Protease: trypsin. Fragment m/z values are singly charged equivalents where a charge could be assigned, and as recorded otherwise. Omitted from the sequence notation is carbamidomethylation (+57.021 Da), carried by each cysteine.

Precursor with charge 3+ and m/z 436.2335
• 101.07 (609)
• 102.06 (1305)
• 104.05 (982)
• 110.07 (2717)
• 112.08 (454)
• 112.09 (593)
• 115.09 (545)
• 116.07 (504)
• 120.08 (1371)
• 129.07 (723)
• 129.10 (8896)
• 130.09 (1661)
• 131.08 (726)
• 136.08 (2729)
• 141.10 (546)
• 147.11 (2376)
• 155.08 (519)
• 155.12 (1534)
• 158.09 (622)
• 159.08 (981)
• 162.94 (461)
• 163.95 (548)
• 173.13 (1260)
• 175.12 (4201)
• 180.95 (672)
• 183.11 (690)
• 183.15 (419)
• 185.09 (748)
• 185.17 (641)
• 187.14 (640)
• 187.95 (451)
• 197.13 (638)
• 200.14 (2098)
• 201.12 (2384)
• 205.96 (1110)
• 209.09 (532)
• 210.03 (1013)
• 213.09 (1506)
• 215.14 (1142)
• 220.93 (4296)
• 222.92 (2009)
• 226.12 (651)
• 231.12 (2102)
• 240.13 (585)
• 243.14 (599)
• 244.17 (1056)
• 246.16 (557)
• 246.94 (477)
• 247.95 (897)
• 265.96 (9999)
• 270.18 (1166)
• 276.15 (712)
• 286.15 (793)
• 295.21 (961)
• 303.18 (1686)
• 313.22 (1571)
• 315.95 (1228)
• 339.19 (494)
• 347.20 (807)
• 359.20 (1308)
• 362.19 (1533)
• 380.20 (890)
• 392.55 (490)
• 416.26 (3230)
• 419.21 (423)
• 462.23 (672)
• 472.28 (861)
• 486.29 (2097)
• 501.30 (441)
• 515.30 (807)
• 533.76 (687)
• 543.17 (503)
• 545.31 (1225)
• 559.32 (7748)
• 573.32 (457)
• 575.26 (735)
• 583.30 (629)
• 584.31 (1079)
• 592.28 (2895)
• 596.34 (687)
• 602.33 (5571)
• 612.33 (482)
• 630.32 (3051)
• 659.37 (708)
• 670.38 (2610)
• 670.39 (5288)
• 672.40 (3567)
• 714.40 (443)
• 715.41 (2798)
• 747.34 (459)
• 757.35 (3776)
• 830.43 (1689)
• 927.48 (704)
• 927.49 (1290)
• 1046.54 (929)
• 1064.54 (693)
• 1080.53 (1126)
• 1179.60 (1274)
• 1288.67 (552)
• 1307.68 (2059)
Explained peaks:
Imm-Q	101.07
Imm-E	102.06
Imm-H	110.07
Imm-R-NH3	112.09
y1-NH3	158.09
y1	175.12
b2-NH3	226.12
b2	243.14
y2-NH3	286.15
y2	303.18
b3-H2O	362.19
b3	380.20
y3	416.26
y4	545.31
b5-NH3	575.26
y5-H2O	584.31
b5	592.28
y5	602.33
y6	715.41
y7	830.43
y8	927.49
y9-H2O	1046.54
Candidate: NKHPDLGEIQR (confidence 99%)
Modifications: none
Calculated mass: 1305.6789 Da
Explained intensity: 25%
Bond coverage: 9 of 10
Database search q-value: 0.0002